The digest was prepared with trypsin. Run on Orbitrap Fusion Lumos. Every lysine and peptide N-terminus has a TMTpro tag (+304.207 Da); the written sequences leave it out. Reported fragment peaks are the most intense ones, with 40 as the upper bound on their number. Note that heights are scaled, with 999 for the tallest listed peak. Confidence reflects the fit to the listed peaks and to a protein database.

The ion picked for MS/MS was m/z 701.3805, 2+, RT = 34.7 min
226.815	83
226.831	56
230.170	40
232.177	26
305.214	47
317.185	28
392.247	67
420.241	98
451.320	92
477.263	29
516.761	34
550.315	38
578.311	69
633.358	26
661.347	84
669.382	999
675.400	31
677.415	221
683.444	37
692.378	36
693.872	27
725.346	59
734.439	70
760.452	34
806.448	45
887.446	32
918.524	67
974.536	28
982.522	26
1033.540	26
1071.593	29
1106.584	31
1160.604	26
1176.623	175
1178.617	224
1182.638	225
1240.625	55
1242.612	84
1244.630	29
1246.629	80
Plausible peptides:
#1 DGTM(ox)PEK (confident, 99%)
Modifications: oxidation on M4
Elemental formula: C47[13C]14H102N10[15N]4O20S
Bonds covered: 5 of 6
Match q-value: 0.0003
Neutral mass: 1400.746 Da
Labelled peaks:
226.815	83 <none>
226.831	56 <none>
230.170	40 <none>
232.177	26 <none>
305.214	47 <tag ion>
317.185	28 <none>
392.247	67 <a1>
420.241	98 <b1>
451.320	92 <y1>
477.263	29 <b2>
516.761	34 <none>
550.315	38 <a3>
578.311	69 <b3>
633.358	26 <none>
661.347	84 <b4-CH4SO>
669.382	999 <precursor-CH4SO++>
675.400	31 <none>
677.415	221 <y3>
683.444	37 <none>
692.378	36 <precursor-H2O++>
693.872	27 <none>
725.346	59 <b4>
734.439	70 <none>
760.452	34 <y4-CH4SO>
806.448	45 <y4-H2O>
887.446	32 <b6-CH4SO>
918.524	67 <y6-CH4SO>
974.536	28 <none>
982.522	26 <y6>
1033.540	26 <none>
1071.593	29 <none>
1106.584	31 <none>
1160.604	26 <none>
1176.623	175 <none>
1178.617	224 <none>
1182.638	225 <none>
1240.625	55 <none>
1242.612	84 <none>
1244.630	29 <none>
1246.629	80 <none>